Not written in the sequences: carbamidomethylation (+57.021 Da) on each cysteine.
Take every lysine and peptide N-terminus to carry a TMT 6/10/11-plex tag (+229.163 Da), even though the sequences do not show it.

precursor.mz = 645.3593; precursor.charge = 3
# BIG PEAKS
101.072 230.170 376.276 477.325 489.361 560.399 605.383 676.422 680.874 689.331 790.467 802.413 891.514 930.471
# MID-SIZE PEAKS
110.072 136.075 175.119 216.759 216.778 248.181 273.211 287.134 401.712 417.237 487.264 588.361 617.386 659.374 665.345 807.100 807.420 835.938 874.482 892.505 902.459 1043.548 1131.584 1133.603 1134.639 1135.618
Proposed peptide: AADSDLQITNAQTK
Assignment confidence: 99%
Modified residues: only the fixed ones
Elemental formula: C76[13C]8H142N20[15N]2O29
Calculated mass: 1933.0522 Da
Matched intensity: 69%
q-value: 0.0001
Protein: RB binding protein 6, ubiquitin ligase (Rbbp6, A0ABK0LEQ4)
Order not fixed by the main ion series: A1-D3
Fragment annotation: y1 (376.28) | y2 (477.33) | y3 (605.38) | y4 (676.42) | y5 (790.47) | y6 (891.51) | y10++ (680.87) | b3 (487.26) | b5 (689.33) | b6 (802.41) | b7 (930.47) | b8 (1043.55) | y3-NH3 (588.36) | y6-NH3 (874.48) | a1 (273.21) | int. TNA (287.13) | imm(Q) (101.07) | cleaved tag (230.17)

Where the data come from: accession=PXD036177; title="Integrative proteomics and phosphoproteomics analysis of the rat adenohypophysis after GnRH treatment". Biological source: Rattus norvegicus. Conditions of this sample: material: adenohypophysis; multiplexed conditions: negative control and GnRH (gonadorelin) treated. Proteins were cut into peptides with trypsin. Instrument: Q Exactive HF; fragmentation: HCD.